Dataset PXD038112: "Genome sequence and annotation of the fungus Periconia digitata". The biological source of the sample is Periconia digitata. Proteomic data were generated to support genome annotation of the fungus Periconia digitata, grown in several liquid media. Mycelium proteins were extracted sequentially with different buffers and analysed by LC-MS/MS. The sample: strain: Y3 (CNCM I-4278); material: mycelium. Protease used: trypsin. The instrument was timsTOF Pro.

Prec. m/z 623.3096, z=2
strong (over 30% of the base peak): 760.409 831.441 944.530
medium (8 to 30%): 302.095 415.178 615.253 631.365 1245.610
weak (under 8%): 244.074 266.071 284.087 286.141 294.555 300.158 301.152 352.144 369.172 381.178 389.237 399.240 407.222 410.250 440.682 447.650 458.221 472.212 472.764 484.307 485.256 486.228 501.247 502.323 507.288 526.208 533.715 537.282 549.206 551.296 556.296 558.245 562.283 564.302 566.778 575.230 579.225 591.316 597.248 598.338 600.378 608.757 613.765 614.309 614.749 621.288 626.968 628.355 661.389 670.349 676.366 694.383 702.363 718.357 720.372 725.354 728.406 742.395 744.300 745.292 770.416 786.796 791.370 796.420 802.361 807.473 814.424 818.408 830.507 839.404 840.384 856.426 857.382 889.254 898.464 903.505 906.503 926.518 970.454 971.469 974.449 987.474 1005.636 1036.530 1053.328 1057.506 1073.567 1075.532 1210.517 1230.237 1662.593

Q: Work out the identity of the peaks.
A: 389.24 -> y3 +LEK; 502.32 -> y4 +L; 631.37 -> y5 +E; 760.41 -> y6 +E; 831.44 -> y7 +A; 944.53 -> y8 +L; 472.76 -> y8(2+); 1073.57 -> y9 +E; 537.28 -> y9(2+); 302.10 -> b3 +DGE; 415.18 -> b4 +L; 486.23 -> b5 +A; 615.25 -> b6 +E; 744.30 -> b7 +E; 857.38 -> b8 +L; 970.45 -> b9 +L; 484.31 -> y4-H2O; 742.40 -> y6-H2O; 814.42 -> y7-NH3; 407.22 -> y7-H2O(2+); 926.52 -> y8-H2O; 284.09 -> b3-H2O; 597.25 -> b6-H2O; 458.22 -> a5; 614.31 -> precursor-H2O(2+); 1245.61 -> precursor; 485.26 -> EELL internal

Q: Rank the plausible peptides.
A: DGELAEELLEK [confident, 99%]

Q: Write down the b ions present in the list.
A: b3, b4, b5, b6, b7, b8 and b9.

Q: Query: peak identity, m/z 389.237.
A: m/z 389.237 is identified as y3, representing the last 3 residues (LEK), charge 1+.